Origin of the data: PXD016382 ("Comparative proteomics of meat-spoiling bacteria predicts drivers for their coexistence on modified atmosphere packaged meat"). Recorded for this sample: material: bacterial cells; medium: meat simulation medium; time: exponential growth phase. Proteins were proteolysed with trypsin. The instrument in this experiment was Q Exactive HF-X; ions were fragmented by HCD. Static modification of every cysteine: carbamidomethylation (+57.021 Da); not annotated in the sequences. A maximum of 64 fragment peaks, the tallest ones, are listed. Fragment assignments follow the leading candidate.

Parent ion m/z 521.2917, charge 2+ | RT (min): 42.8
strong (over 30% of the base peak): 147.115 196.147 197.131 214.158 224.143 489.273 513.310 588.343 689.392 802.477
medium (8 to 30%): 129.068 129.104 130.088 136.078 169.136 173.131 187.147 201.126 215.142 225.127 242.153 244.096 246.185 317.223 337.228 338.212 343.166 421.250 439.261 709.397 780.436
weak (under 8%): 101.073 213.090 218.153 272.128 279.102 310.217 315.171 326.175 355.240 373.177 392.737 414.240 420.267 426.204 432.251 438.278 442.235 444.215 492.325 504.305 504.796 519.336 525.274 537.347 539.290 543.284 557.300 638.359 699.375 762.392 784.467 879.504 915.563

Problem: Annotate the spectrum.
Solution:
ion	m/z
y1	147.115
y2	218.153
y4	432.251
y5	489.273
b2	213.090
b3	326.175
b4	439.261
b7	709.397
y1-18	129.104
y1-17	130.088
y2-17	201.126
y3-18	315.171
y4-18	414.240
y7-17	699.375
b4-18	421.250
internal GVD	272.128
internal GVDA	343.166

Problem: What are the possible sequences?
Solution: PDLLNGVDAK [confident, 99%]